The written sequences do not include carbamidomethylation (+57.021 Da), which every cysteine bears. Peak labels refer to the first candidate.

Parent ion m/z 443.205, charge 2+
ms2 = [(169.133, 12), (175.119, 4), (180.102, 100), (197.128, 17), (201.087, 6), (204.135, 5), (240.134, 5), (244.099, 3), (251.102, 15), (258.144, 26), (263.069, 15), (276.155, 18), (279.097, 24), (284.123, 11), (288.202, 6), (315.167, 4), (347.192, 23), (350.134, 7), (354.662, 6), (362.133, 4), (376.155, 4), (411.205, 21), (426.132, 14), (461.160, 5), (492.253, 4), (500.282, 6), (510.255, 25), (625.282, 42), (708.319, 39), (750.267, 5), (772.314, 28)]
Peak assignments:
m/z 276.155: y(2) +EK
m/z 347.192: y(3) +A
m/z 510.255: y(4) +Y
m/z 625.282: y(5) +D
m/z 772.314: y(6) +M[Oxidation]
m/z 376.155: b(3) +LM[Oxidation]D
m/z 258.144: y(2)-H2O
m/z 708.319: y(6)-CH4SO
m/z 197.128: b(2)-CH4SO
m/z 411.205: precursor-CH4SO 2+
m/z 350.134: DYA internal
m/z 426.132: M[Oxidation]DY internal
Proposed sequence: LM[Oxidation]DYAEK
Reliability: 99%
Chemical formula: C38H60N8O14S
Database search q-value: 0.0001
Protein: Argininosuccinate synthase (argG, Q9HY84)
Location: 157-163
Observed mass: 884.395 Da

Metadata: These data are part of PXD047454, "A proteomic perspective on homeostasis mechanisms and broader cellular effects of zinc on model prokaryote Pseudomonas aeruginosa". The specimen is from Pseudomonas aeruginosa PAO1. Conditions of this sample: material: cells; medium: M9 minimal medium; time: 16 h (mid-log phase). Digest: trypsin. Recorded on Q Exactive.